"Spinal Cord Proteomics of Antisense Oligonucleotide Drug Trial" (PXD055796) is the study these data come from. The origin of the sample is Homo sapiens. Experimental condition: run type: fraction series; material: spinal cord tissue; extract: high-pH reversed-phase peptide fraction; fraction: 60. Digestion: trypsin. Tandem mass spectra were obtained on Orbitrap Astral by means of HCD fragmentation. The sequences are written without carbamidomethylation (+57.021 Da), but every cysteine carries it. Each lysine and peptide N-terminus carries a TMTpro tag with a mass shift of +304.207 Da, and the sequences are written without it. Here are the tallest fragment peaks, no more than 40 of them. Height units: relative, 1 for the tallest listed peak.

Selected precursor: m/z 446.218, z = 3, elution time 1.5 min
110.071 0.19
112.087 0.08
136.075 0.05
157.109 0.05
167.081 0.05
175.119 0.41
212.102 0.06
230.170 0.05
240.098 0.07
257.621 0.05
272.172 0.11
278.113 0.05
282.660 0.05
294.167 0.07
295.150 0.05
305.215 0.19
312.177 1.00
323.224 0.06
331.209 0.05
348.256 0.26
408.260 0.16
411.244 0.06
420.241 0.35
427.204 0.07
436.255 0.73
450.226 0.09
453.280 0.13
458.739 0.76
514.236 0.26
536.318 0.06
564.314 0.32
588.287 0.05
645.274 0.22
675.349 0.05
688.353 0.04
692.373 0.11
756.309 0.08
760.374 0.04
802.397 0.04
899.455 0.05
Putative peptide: MQQMSDHR (prob. 99%)
Molecular formula: C47[13C]7H90N16[15N]2O17S2 | Theoretical neutral mass: 1335.6348 Da | Share of listed intensity explained: 63% | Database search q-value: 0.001 | Protein match: N(G),N(G)-dimethylarginine dimethylaminohydrolase 1 (DDAH1, O94760) | Termini: one end was not made by the enzyme
Fragment assignments: y2 312.177; b1 436.255; y1 175.119; b2 564.314; y4 514.236; y5 645.274; whole tag 305.215; immonium H 110.071; a1 408.260; b3 692.373; immonium R-NH3 112.087; y6-NH3 756.309; y3 427.204; y2-H2O 294.167; a2 536.318; y2-NH3 295.150; b3-NH3 675.349; y1-H2O 157.109; y4^2 257.621